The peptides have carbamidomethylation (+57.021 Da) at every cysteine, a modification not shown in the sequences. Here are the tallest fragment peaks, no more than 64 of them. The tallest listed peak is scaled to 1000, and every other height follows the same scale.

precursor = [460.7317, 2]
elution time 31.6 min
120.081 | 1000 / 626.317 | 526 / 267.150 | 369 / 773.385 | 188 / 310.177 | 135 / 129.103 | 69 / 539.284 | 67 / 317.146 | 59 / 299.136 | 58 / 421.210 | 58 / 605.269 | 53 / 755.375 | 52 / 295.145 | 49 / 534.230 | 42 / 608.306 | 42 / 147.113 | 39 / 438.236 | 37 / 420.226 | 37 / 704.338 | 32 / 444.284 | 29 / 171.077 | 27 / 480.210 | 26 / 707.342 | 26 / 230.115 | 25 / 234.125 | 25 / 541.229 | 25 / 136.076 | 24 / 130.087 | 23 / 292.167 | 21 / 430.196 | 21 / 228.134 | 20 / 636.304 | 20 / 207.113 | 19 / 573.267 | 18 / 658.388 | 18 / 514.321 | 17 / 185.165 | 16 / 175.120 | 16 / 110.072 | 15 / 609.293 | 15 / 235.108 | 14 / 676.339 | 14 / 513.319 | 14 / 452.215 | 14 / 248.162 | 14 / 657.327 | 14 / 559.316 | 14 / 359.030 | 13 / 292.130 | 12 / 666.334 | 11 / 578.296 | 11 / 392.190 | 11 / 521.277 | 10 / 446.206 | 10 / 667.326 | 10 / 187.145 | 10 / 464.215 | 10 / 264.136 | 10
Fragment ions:
147.113 y1
310.177 y2
438.236 y3
539.284 y4
626.317 y5
773.385 y6
295.145 b2
129.103 y1-H2O
130.087 y1-NH3
292.167 y2-H2O
420.226 y3-H2O
421.210 y3-NH3
521.277 y4-H2O
608.306 y5-H2O
609.293 y5-NH3
755.375 y6-H2O
267.150 a2
452.215 prec-NH3^2
207.113 internal FS-CO
230.115 internal TQ
235.108 internal FS
264.136 internal QY-CO
292.130 internal QY
299.136 internal STQ-H2O
317.146 internal STQ
464.215 internal FSTQ
480.210 internal STQY
120.081 immonium F
136.076 immonium Y
Hits:
- FFSTQYK [confident]
Mods: none
Chemical formula: C45H61N9O12
Error: +5.3 ppm
Matched intensity: 84%
Bonds covered: 6 of 6
Organism: Homo sapiens
Stretches of unproven order: none

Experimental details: Source species: Homo sapiens. Digestion: trypsin. The spectra were recorded with HCD fragmentation.